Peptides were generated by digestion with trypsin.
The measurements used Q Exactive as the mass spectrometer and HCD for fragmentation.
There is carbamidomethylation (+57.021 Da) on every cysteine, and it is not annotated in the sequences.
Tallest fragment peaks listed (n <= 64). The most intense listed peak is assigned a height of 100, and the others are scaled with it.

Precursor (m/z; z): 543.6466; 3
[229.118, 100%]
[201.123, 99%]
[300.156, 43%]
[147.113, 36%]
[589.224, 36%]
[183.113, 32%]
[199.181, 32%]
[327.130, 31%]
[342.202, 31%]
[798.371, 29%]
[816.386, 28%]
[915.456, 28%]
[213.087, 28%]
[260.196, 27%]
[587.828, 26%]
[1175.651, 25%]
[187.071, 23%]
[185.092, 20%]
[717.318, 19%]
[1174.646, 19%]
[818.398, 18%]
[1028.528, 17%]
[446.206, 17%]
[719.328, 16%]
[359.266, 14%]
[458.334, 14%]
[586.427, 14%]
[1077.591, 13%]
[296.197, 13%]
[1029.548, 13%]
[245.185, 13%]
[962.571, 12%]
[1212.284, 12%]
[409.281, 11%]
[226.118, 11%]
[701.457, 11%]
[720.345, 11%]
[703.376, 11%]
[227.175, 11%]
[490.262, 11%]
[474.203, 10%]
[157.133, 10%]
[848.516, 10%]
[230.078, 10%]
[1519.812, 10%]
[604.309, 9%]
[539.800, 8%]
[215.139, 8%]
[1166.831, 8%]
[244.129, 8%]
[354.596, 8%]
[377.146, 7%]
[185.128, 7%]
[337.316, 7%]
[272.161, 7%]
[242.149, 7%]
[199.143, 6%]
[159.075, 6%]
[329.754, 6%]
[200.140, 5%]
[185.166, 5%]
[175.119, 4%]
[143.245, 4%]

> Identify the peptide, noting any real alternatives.
LDLIPDNFDKVVLK
Estimated probability: 99%
Not ruled out: none close

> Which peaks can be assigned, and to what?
{"b2": 229.118, "a2": 201.123, "y1": 147.113, "PDNFD internal": 589.224, "PDN internal": 327.130, "b3": 342.202, "y2": 260.196, "y10(2+)": 587.828, "y10 isotope": 1175.651, "PDNFDK internal": 717.318, "y10": 1174.646, "y3": 359.266, "y4": 458.334, "y5": 586.427, "y9": 1077.591, "y8": 962.571, "y6": 701.457, "FDKV internal": 490.262, "y7": 848.516, "DNF internal": 377.146}

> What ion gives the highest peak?
That peak, m/z 229.118, is b2: the first 2 residues (LD), charge 1+.

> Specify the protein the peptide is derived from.
protein disulfide-isomerase (MMYC01_203543, A0A175WBI8), residues 23 to 36.